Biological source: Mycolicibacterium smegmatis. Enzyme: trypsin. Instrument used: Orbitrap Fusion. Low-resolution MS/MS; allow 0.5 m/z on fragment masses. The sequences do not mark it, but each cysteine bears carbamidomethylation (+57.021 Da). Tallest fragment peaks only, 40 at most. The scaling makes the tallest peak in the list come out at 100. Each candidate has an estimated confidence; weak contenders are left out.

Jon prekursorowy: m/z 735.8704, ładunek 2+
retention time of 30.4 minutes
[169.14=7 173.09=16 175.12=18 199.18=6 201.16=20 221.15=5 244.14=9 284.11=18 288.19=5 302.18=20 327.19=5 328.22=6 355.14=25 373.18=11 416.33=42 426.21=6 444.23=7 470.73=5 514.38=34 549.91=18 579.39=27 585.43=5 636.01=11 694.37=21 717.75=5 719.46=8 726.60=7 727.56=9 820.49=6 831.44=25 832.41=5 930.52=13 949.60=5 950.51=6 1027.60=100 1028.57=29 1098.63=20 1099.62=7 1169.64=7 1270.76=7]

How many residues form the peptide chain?
14 amino acid residues.

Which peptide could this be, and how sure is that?
AETAAPVHDAGYLR (confidence 99%)

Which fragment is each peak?
175.12 -> y1; 288.19 -> y2; 579.39 -> y5; 694.37 -> y6; 831.44 -> y7; 416.33 -> y7²⁺; 930.52 -> y8; 1027.60 -> y9; 514.38 -> y9²⁺; 1098.63 -> y10; 549.91 -> y10²⁺; 1169.64 -> y11; 585.43 -> y11²⁺; 1270.76 -> y12; 636.01 -> y12²⁺; 201.16 -> b2; 302.18 -> b3; 373.18 -> b4; 444.23 -> b5; 284.11 -> b3-H2O; 355.14 -> b4-H2O; 426.21 -> b5-H2O; 173.09 -> a2; 832.41 -> y7+i; 1028.57 -> y9+i; 1099.62 -> y10+i

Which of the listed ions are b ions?
b2, b3, b4 and b5.

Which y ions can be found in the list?
y1, y2, y5, y6, y7, y8, y9, y10, y11 and y12.

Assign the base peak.
m/z 1027.60 is identified as y9, representing the last 9 residues (PVHDAGYLR), charge 1+.